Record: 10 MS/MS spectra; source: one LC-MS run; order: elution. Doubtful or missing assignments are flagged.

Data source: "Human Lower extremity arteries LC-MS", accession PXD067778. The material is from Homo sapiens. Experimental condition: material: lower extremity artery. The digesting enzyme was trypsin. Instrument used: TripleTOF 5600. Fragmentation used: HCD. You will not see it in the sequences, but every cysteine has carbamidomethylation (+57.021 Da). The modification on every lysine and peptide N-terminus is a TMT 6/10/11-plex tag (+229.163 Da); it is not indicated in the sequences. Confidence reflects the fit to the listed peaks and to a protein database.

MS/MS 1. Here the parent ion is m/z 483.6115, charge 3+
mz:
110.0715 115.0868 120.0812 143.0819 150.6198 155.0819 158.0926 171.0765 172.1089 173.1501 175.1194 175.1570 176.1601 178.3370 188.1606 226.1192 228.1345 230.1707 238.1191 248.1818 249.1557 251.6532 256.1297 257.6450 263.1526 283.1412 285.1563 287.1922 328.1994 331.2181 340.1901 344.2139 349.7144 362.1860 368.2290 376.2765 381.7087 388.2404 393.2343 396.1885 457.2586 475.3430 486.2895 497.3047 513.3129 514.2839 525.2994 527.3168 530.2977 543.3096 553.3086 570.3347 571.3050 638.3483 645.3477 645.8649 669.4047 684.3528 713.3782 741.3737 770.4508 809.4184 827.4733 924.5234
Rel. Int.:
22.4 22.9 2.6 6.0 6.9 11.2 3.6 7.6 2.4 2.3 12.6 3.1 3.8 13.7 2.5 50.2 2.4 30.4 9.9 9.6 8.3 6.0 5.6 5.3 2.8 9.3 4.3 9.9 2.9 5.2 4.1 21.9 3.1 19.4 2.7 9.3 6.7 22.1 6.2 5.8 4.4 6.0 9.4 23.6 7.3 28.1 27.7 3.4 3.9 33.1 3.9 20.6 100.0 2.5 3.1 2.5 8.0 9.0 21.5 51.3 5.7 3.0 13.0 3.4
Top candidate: TGHPGTVGPAGIR - 99%
Backbone bonds with an ion: 9 of 12
Protein: Collagen alpha-2(I) chain (COL1A2, P08123)
Taxon: Homo sapiens
Precursor neutral mass: 1447.813 Da
Identified fragments:
| m/z | ion |
|---|---|
| 226.1192 | int(GPA) |
| 230.1707 | intact tag |
| 525.2994 | b3 |
| 497.3047 | a3 |
| 110.0715 | immonium H |
| 388.2404 | b2 |
| 570.3347 | y6 |
| 827.4733 | y9 |
| 175.1194 | y1 |
| 238.1191 | int(PGT-H2O) |
| 283.1412 | int(GPAG) |
| 669.4047 | y7 |
| 513.3129 | y5 |
| 381.7087 | b6-H2O²⁺ |
| 770.4508 | y8 |
| 256.1297 | int(PGT) |
| 331.2181 | b1 |
| 340.1901 | b5²⁺ |
| 553.3086 | y6-NH3 |
| 158.0926 | y1-NH3 |
| 924.5234 | y10 |
| 328.1994 | y3-NH3 |
| 263.1526 | b3²⁺ |

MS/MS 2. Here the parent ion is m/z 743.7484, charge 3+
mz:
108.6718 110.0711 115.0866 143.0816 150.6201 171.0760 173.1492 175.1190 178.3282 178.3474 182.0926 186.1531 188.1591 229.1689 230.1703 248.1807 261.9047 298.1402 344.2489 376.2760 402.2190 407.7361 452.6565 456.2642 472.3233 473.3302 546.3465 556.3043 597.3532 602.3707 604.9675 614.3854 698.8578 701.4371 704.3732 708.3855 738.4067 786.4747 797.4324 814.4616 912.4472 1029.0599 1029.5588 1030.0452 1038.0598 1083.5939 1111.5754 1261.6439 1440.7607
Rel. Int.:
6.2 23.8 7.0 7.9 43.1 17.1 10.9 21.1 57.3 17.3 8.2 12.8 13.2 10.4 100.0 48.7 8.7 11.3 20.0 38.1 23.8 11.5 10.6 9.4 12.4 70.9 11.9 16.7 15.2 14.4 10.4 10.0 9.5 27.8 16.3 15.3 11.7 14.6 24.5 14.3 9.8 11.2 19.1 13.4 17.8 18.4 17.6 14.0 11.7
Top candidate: RVEAEPAEVTERQEK - 90%
Backbone bonds with an ion: 6 of 14
Protein: Titin (TTN, Q8WZ42)
Taxon: Homo sapiens
Precursor neutral mass: 2228.223 Da
Identified fragments:
| m/z | ion |
|---|---|
| 230.1703 | intact tag |
| 376.2760 | y1 |
| 797.4324 | b5-NH3 |
| 556.3043 | b8²⁺ |
| 708.3855 | y10²⁺ |
| 597.3532 | b3-NH3 |
| 786.4747 | a5 |
| 814.4616 | b5 |
| 1440.7607 | b11 |
| 407.7361 | b5²⁺ |
| 614.3854 | b3 |
| 456.2642 | b6²⁺ |

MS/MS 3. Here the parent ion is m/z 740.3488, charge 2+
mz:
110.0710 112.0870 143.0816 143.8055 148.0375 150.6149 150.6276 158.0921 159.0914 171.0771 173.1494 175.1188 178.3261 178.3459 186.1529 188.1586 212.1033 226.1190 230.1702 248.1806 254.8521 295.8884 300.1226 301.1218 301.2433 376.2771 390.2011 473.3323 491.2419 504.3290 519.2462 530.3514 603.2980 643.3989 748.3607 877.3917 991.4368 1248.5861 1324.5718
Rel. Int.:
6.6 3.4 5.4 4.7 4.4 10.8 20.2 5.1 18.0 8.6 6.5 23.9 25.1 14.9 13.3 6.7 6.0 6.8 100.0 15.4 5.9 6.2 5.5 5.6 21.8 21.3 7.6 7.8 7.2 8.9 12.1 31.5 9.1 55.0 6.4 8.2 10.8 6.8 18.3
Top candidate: CEAGTENWQR - 99%
Backbone bonds with an ion: 5 of 9
Protein: Myomesin-1 (MYOM1, P52179)
Taxon: Homo sapiens
Precursor neutral mass: 1478.683 Da
Identified fragments:
| m/z | ion |
|---|---|
| 230.1702 | intact tag |
| 175.1188 | y1 |
| 159.0914 | immonium W |
| 519.2462 | b2 |
| 991.4368 | b7 |
| 603.2980 | y4 |
| 877.3917 | b6 |
| 390.2011 | b1 |
| 158.0921 | y1-NH3 |
| 112.0870 | immonium R-NH3 |

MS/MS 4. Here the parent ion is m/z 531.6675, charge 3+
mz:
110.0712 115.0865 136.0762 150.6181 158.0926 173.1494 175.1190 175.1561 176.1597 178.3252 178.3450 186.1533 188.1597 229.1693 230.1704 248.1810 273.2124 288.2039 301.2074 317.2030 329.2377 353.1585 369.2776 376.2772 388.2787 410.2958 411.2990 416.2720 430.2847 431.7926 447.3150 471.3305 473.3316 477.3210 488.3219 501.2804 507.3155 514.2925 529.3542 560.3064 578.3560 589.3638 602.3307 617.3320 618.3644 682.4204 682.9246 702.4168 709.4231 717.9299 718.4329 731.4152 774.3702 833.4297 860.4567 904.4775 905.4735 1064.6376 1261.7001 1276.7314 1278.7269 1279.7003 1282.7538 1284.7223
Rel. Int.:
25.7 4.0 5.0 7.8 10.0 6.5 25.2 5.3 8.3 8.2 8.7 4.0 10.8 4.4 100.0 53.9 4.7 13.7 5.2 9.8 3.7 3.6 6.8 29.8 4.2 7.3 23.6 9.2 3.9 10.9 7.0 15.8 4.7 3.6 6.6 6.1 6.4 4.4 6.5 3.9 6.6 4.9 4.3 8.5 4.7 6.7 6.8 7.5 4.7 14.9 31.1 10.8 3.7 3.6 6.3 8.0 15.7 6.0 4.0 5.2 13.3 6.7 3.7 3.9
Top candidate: SVISDEKK - 90%
Backbone bonds with an ion: 6 of 7
Protein: Synemin (SYNM, O15061)
Taxon: Homo sapiens
Precursor neutral mass: 1591.981 Da
Identified fragments:
| m/z | ion |
|---|---|
| 230.1704 | intact tag |
| 376.2772 | y1 |
| 431.7926 | y3²⁺ |
| 731.4152 | b5 |
| 317.2030 | b1 |
| 416.2720 | b2 |
| 529.3542 | b3 |
| 860.4567 | b6 |
| 1064.6376 | y5 |
| 589.3638 | y6²⁺ |
| 388.2787 | a2 |

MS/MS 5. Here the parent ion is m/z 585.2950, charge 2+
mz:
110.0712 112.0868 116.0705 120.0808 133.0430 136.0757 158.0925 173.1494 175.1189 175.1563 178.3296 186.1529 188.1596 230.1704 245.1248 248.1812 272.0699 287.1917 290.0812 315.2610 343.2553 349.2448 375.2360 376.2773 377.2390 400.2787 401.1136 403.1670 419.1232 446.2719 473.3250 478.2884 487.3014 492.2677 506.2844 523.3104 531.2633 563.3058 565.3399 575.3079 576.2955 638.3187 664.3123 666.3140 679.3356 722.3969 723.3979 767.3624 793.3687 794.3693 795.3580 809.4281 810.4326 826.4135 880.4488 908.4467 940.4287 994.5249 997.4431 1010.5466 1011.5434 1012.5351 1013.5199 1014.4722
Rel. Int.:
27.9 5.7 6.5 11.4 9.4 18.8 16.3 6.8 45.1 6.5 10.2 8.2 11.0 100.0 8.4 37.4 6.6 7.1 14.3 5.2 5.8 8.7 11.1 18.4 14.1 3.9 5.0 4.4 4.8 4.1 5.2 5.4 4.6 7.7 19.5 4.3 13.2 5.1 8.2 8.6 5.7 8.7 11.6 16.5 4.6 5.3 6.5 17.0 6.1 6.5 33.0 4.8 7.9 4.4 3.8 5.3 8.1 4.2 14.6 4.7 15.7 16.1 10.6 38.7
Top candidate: FECELSR - 99%
Backbone bonds with an ion: 6 of 6
Protein: Titin (TTN, Q8WZ42)
Taxon: Homo sapiens
Precursor neutral mass: 1168.575 Da
Identified fragments:
| m/z | ion |
|---|---|
| 230.1704 | intact tag |
| 175.1189 | y1 |
| 795.3580 | b4 |
| 506.2844 | b2 |
| 767.3624 | a4 |
| 666.3140 | b3 |
| 158.0925 | y1-NH3 |
| 377.2390 | b1 |
| 664.3123 | y5 |
| 120.0808 | immonium F |
| 375.2360 | y3 |
| 133.0430 | immonium C(cam) |
| 349.2448 | a1 |
| 638.3187 | a3 |
| 245.1248 | y2-NH3 |
| 112.0868 | immonium R-NH3 |
| 576.2955 | precursor-H2O²⁺ |
| 478.2884 | a2 |
| 908.4467 | b5 |
| 401.1136 | int(ECE-H2O) |
| 419.1232 | int(ECE) |
| 403.1670 | int(CEL) |
| 880.4488 | a5 |

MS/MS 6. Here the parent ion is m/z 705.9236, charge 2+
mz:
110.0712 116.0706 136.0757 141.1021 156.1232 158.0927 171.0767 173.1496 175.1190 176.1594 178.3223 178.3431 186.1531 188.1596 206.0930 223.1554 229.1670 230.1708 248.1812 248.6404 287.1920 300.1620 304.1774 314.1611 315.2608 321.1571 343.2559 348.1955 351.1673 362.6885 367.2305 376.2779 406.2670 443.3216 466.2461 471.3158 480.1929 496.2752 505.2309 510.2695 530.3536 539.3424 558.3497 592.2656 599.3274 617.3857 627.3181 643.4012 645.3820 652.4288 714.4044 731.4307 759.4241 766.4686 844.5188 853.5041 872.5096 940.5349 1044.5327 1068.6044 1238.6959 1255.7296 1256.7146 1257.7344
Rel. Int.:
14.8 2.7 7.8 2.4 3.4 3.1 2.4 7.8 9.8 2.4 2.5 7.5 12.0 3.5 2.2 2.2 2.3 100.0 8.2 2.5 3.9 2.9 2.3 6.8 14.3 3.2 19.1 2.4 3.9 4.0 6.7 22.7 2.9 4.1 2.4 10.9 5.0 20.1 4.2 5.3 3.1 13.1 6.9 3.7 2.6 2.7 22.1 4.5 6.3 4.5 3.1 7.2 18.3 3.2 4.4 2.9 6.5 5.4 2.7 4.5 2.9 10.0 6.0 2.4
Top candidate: LQSSNLYK - 99%
Backbone bonds with an ion: 7 of 7
Protein: Nebulin (NEB, P20929)
Taxon: Homo sapiens
Precursor neutral mass: 1409.833 Da
Identified fragments:
| m/z | ion |
|---|---|
| 230.1708 | intact tag |
| 376.2779 | y1 |
| 343.2559 | b1 |
| 759.4241 | b5 |
| 315.2608 | a1 |
| 539.3424 | y2 |
| 471.3158 | b2 |
| 136.0757 | immonium Y |
| 731.4307 | a5 |
| 558.3497 | b3 |
| 872.5096 | b6 |
| 645.3820 | b4 |
| 940.5349 | y6 |
| 1068.6044 | y7 |
| 652.4288 | y3 |
| 844.5188 | a6 |
| 443.3216 | a2 |
| 766.4686 | y4 |
| 530.3536 | a3 |
| 853.5041 | y5 |
| 617.3857 | a4 |

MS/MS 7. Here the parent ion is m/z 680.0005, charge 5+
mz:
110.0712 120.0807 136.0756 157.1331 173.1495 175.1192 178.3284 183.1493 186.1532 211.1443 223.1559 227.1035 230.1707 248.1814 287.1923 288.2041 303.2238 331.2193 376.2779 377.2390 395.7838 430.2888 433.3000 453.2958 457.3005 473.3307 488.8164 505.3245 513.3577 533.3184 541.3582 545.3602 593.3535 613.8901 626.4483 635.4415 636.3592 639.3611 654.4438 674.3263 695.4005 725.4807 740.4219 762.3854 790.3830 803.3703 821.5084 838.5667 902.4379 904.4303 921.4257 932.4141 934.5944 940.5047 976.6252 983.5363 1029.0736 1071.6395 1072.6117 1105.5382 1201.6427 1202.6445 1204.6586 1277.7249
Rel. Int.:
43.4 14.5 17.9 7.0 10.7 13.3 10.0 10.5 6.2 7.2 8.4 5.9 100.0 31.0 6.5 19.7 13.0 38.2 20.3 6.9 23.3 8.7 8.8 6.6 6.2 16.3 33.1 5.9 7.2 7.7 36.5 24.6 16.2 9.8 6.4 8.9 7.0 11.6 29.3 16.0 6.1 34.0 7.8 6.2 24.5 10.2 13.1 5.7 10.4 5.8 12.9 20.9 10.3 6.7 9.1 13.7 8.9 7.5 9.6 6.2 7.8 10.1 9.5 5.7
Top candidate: TPILAINPIDRPGEPENLHIADKGK - 99%
Backbone bonds with an ion: 13 of 24
Protein: Titin (TTN, Q8WZ42)
Taxon: Homo sapiens
Precursor neutral mass: 3394.966 Da
Identified fragments:
| m/z | ion |
|---|---|
| 230.1707 | intact tag |
| 110.0712 | immonium H |
| 331.2193 | b1 |
| 541.3582 | b3 |
| 725.4807 | b5 |
| 488.8164 | y5²⁺ |
| 654.4438 | b4 |
| 545.3602 | y6²⁺ |
| 395.7838 | y3²⁺ |
| 376.2779 | y1 |
| 303.2238 | a1 |
| 934.5944 | b7-H2O |
| 613.8901 | y7²⁺ |
| 976.6252 | y5 |
| 1029.0736 | b17²⁺ |
| 433.3000 | y2 |
| 513.3577 | a3 |
| 453.2958 | y4²⁺ |
| 626.4483 | a4 |
| 838.5667 | b6 |

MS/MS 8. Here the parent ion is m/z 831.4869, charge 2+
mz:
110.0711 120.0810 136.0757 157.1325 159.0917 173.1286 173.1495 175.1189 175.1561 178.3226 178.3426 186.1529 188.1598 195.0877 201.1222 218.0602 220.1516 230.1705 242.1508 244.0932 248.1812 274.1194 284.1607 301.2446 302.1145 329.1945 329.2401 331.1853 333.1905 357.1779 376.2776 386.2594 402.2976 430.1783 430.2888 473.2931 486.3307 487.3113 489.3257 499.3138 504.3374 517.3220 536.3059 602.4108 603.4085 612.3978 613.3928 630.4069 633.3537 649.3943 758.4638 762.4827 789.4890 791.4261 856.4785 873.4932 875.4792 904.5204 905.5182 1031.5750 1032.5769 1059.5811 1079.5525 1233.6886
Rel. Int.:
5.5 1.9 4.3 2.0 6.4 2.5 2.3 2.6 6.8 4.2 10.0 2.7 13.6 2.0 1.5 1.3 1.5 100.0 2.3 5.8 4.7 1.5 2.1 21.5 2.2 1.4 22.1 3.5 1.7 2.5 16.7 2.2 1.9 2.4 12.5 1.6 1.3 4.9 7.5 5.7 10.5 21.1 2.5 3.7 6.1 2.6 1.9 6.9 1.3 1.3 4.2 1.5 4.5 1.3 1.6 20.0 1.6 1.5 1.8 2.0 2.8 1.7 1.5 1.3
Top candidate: VTSIQDWVQK - 99%
Backbone bonds with an ion: 9 of 9
Protein: Haptoglobin (HP, P00738)
Taxon: Homo sapiens
Precursor neutral mass: 1660.959 Da
Identified fragments:
| m/z | ion |
|---|---|
| 230.1705 | intact tag |
| 329.2401 | b1 |
| 301.2446 | a1 |
| 517.3220 | b3 |
| 873.4932 | b6 |
| 376.2776 | y1 |
| 430.2888 | b2 |
| 504.3374 | y2 |
| 489.3257 | a3 |
| 630.4069 | b4 |
| 159.0917 | immonium W |
| 603.4085 | y3 |
| 244.0932 | int(QD) |
| 499.3138 | b3-H2O |
| 487.3113 | y2-NH3 |
| 789.4890 | y4 |
| 758.4638 | b5 |
| 602.4108 | a4 |
| 1032.5769 | y6 |
| 612.3978 | b4-H2O |
| 357.1779 | int(IQD) |
| 430.1783 | int(QDW) |
| 242.1508 | int(IQ) |
| 302.1145 | int(DW) |
| 1031.5750 | a7 |
| 402.2976 | a2 |
| 1059.5811 | b7 |
| 856.4785 | b6-NH3 |
| 904.5204 | y5 |
| 274.1194 | int(DW-CO) |
| 486.3307 | y2-H2O |

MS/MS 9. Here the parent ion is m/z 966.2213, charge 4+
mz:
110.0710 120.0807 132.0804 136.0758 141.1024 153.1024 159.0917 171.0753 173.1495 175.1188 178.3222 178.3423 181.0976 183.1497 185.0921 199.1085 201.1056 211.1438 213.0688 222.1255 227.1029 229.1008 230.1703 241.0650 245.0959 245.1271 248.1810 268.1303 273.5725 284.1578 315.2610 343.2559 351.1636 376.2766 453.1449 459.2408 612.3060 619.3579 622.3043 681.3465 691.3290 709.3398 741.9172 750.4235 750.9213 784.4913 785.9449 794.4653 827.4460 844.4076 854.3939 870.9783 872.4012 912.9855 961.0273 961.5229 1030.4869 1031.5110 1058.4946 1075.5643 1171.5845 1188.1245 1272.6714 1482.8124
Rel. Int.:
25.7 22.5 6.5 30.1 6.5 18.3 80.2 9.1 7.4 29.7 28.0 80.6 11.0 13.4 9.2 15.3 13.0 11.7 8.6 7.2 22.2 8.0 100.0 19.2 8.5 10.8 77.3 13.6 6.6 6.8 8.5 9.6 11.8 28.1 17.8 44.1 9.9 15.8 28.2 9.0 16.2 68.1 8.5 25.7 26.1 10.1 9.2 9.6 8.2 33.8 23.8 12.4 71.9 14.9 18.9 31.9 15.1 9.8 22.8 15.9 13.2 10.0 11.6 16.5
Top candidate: NDYSYWLSTPEPM(ox)PM(ox)SMAPITGENIRPFISR - 35% / NDYSYWLSTPEPM(ox)PMSM(ox)APITGENIRPFISR - 25% / NDYSYWLSTPEPMPM(ox)SM(ox)APITGENIRPFISR - 25%
The site of the modification is ambiguous.
Protein: Collagen alpha-1(IV) chain (COL4A1, P02462)
Taxon: Homo sapiens
Precursor neutral mass: 3860.856 Da
Identified fragments (best match):
| m/z | ion |
|---|---|
| 230.1703 | intact tag |
| 159.0917 | immonium W |
| 872.4012 | b5 |
| 709.3398 | b4 |
| 459.2408 | b2 |
| 844.4076 | a5 |
| 136.0758 | immonium Y |
| 175.1188 | y1 |
| 622.3043 | b3 |
| 750.9213 | y13²⁺+i |
| 750.4235 | y13²⁺ |
| 854.3939 | b5-H2O |
| 1058.4946 | b6 |
| 120.0807 | immonium F |
| 1482.8124 | y13-NH3 |
| 691.3290 | b4-H2O |
| 619.3579 | y5 |
| 1030.4869 | a6 |
| 1171.5845 | b7 |
| 1272.6714 | y11-NH3 |
| 245.1271 | y2-NH3 |
| 785.9449 | y14²⁺ |
| 681.3465 | a4 |
| 741.9172 | y13-NH3²⁺ |

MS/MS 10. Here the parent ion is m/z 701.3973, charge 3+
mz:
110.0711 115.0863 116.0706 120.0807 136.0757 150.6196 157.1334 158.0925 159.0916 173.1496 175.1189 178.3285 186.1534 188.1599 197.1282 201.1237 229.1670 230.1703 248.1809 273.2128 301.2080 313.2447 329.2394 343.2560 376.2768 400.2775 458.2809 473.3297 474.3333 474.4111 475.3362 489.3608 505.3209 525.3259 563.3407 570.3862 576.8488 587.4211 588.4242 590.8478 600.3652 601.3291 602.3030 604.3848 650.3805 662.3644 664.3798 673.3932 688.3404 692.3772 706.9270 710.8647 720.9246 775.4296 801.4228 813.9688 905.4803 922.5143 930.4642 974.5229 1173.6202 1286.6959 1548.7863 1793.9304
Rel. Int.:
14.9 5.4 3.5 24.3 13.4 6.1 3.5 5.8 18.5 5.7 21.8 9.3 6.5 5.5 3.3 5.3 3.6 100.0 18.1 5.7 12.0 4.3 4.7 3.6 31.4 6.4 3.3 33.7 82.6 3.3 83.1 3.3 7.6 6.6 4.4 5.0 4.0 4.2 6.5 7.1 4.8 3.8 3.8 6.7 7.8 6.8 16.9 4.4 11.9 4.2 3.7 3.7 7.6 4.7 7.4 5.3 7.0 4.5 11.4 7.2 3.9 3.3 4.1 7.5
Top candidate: AVYEKMFLWMVAR - 99%
Backbone bonds with an ion: 10 of 12
Protein: Myosin-2 (MYH2, Q9UKX2)
Taxon: Homo sapiens
Precursor neutral mass: 2101.170 Da
Identified fragments:
| m/z | ion |
|---|---|
| 230.1703 | intact tag |
| 120.0807 | immonium F |
| 175.1189 | y1 |
| 159.0916 | immonium W |
| 664.3798 | b7²⁺ |
| 136.0757 | immonium Y |
| 301.2080 | b1 |
| 720.9246 | b8²⁺ |
| 590.8478 | b6²⁺ |
| 905.4803 | y7-NH3 |
| 525.3259 | b5²⁺ |
| 400.2775 | b2 |
| 158.0925 | y1-NH3 |
| 273.2128 | a1 |
| 813.9688 | b9²⁺ |
| 775.4296 | y6 |
| 922.5143 | y7 |
| 563.3407 | b3 |
| 692.3772 | b4 |
| 601.3291 | y12³⁺ |